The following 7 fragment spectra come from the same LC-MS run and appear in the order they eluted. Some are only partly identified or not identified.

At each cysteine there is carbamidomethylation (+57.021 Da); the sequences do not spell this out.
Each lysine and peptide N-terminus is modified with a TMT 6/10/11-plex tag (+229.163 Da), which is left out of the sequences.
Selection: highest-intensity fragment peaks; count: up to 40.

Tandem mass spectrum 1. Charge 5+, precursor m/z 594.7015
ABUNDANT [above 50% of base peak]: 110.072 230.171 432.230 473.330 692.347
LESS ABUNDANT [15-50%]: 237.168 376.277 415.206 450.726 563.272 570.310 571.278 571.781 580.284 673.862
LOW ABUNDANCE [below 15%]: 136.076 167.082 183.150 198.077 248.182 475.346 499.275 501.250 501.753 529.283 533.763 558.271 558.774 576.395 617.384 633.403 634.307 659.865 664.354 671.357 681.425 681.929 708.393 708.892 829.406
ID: SDPYHATTGPLSPS(+79.97)KDCGSPK (confidence 0.60); else SDPYHATTGPLSPSKDCGS(+79.97)PK (confidence 0.25); else SDPYHATTGPLS(+79.97)PSKDCGSPK (confidence 0.10)
These differ only in where the modification sits.
Identified fragments for the first candidate:
mz,ion
110.072,imm. H
136.076,imm. Y
230.171,tag ion
237.168,y2^2
376.277,y1
415.206,b5^2
432.230,b2
450.726,b6^2
473.330,y2
501.250,b7^2
501.753,b7^2 13C
529.283,b3
571.278,b9-H2O^2
571.781,b9-H2O^2 13C
580.284,b9^2
617.384,y4
659.865,y8-H3PO4^2
664.354,a4
692.347,b4
708.393,y9-H3PO4^2
708.892,y9-H3PO4^2 13C
829.406,b5

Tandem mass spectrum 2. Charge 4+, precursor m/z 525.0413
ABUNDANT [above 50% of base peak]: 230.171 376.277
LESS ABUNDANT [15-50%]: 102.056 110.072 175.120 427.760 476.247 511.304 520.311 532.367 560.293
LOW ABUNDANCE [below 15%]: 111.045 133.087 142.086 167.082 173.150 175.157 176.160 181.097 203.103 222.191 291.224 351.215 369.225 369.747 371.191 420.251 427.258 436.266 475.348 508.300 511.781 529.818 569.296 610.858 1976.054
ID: VIRS(+79.97)ADVSPTTEGVK (confidence 0.90)
Identified fragments:
mz,ion
102.056,imm. E
203.103,internal TT
230.171,tag ion
369.747,b5-H3PO4^2
376.277,y1
427.258,b6-H3PO4^2
475.348,y2
476.247,b6^2
520.311,b8-H3PO4^2
532.367,y3
560.293,b8-H2O^2
569.296,b8^2

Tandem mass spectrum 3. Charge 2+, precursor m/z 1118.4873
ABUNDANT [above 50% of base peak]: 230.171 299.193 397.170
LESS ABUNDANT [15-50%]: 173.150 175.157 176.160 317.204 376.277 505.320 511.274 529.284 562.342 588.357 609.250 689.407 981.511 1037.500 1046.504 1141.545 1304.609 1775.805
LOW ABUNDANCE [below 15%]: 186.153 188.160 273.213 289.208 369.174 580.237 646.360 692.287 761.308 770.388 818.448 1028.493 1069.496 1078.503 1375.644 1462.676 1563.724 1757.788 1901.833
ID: S(+79.97)PDTSAYCYETM(+15.99)EK (confidence 0.90)
Identified fragments:
mz,ion
230.171,tag ion
369.174,a1
376.277,y1
397.170,b1
505.320,y2
511.274,b3-H3PO4
588.357,y3-CH4SO
609.250,b3
689.407,y4-CH4SO
692.287,b4-H2O
770.388,b6-H3PO4
818.448,y5-CH4SO
981.511,y6-CH4SO
1028.493,y6-NH3
1069.496,prec-H3PO4^2
1141.545,y7-CH4SO
1304.609,y8-CH4SO
1375.644,y9-CH4SO
1462.676,y10-CH4SO
1563.724,y11-CH4SO
1775.805,y13-CH4SO

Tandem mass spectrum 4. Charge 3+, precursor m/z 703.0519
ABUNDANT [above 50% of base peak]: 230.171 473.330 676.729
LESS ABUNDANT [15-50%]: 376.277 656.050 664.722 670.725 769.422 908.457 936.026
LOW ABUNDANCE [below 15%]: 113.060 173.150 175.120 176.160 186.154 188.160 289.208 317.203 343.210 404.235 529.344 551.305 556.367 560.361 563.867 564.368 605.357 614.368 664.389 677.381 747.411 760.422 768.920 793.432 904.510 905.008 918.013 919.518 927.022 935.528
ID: SSFLEDKSTT(+79.97)PK (confidence 0.90); else SSFLEDKST(+79.97)TPK (confidence 0.05)
These differ only in where the modification sits.
Identified fragments for the first candidate:
mz,ion
230.171,tag ion
289.208,a1
317.203,b1
376.277,y1
404.235,b2
473.330,y2
551.305,b3
556.367,y3-H3PO4
664.389,b4
768.920,b10-H3PO4^2
793.432,b5
908.457,b6

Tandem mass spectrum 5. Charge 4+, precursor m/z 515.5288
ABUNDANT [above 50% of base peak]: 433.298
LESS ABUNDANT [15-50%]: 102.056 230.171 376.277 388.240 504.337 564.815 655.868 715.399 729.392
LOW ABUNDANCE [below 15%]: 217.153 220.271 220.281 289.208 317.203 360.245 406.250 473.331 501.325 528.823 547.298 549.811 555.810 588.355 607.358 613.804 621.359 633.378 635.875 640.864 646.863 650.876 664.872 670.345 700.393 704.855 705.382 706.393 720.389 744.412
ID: SALSS(+79.97)SLRDLSEAGK (confidence 0.50); else SALSSS(+79.97)LRDLSEAGK (confidence 0.45)
These differ only in where the modification sits.
Identified fragments for the first candidate:
mz,ion
102.056,imm. E
217.153,y2^2
230.171,tag ion
289.208,a1
317.203,b1
360.245,a2
376.277,y1
388.240,b2
433.298,y2
473.331,a3
501.325,b3
504.337,y3
564.815,b9-H3PO4^2
588.355,b4
613.804,b9^2
621.359,b10-H3PO4^2
633.378,y4
664.872,b11-H3PO4^2
670.345,b10^2
704.855,b11-H2O^2
729.392,b12-H3PO4^2
744.412,b6-H3PO4

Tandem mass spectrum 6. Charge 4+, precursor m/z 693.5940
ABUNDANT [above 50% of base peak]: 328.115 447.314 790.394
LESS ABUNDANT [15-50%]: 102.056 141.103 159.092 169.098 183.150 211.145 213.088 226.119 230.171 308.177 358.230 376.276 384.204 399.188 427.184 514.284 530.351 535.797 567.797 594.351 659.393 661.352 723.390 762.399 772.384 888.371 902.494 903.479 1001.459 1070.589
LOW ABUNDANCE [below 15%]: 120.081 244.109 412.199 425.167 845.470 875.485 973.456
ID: QS(+79.97)SFEIPDDVPLPAGWEM(+15.99)AK (confidence 0.50); else QSS(+79.97)FEIPDDVPLPAGWEM(+15.99)AK (confidence 0.45)
These differ only in where the modification sits.
Identified fragments for the first candidate:
mz,ion
102.056,imm. E
120.081,imm. F
141.103,internal PA-CO
159.092,imm. W
169.098,internal PA
183.150,internal IP-CO
211.145,internal IP
213.088,internal PD
226.119,internal PAG
230.171,tag ion
244.109,internal GW
328.115,internal PDD
358.230,b1
376.276,y1
412.199,internal PAGW
427.184,internal PDDV
447.314,y2
514.284,b3-H3PO4
530.351,y3-CH4SO
535.797,y8-CH4SO^2
567.797,y8^2
594.351,y3
659.393,y4-CH4SO
661.352,b4-H3PO4
723.390,y4
790.394,b5-H3PO4
845.470,y5-CH4SO
888.371,b5
902.494,y6-CH4SO
903.479,b6-H3PO4
973.456,a6
1001.459,b6
1070.589,y8-CH4SO

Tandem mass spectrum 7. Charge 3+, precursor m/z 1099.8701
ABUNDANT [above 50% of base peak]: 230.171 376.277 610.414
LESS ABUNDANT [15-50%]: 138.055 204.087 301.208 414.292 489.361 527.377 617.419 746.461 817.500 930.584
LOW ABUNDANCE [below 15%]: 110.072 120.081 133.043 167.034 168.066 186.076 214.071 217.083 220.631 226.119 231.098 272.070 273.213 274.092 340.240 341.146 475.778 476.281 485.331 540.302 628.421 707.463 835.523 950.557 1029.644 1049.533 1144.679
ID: ALLT(+79.97)PQDEECADGDTEVDVIAEQLK (confidence 0.99)
Identified fragments:
mz,ion
133.043,imm. C(cam)
217.083,internal DT
226.119,internal PQ
230.171,tag ion
231.098,internal TE
273.213,a1
301.208,b1
341.146,internal PQD
376.277,y1
414.292,b2
489.361,y2
527.377,b3
610.414,b4-H3PO4
617.419,y3
707.463,b5-H3PO4
746.461,y4
817.500,y5
835.523,b6-H3PO4
930.584,y6
950.557,b7-H3PO4
1029.644,y7
1144.679,y8

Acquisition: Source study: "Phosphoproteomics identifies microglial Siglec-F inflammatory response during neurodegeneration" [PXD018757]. Sample organism: Mus musculus. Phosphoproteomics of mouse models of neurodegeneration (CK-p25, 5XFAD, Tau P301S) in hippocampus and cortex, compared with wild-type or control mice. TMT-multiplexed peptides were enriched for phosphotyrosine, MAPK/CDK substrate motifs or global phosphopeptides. Sample conditions: method: TMT labelled, phosphopeptide enrichment, LC-MS/MS. Digestion of the proteins employed trypsin. Fragmentation = HCD.